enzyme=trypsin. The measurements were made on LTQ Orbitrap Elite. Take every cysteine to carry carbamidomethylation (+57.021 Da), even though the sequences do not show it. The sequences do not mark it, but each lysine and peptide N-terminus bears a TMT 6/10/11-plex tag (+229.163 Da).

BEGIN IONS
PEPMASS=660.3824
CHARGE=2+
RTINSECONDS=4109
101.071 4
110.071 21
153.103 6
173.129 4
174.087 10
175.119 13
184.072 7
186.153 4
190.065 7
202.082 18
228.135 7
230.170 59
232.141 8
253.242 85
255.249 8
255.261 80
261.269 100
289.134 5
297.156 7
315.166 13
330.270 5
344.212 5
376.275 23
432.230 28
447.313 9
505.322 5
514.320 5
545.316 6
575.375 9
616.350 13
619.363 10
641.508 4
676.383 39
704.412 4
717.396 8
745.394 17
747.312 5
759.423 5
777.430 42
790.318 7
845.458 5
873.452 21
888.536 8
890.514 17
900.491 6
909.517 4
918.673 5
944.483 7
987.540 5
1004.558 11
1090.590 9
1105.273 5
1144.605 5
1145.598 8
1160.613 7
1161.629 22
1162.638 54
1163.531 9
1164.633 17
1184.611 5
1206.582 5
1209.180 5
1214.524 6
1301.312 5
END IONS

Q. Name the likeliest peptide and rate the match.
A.
#1 SDIAEQAK, probability 99%

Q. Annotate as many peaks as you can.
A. 101.071 [imm(Q)] | 230.170 [tag ion] | 376.275 [y1+] | 432.230 [b2+] | 447.313 [y2+] | 545.316 [b3+] | 575.375 [y3+] | 616.350 [b4+] | 704.412 [y4+] | 717.396 [a5+] | 745.394 [b5+] | 845.458 [a6+] | 873.452 [b6+] | 888.536 [y6+] | 944.483 [b7+]

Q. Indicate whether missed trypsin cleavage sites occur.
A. There are none.

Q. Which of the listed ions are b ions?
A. b2, b3, b4, b5, b6 and b7.

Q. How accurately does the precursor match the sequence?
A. The m/z should be 660.3822 in theory, so the error is +0.3 ppm.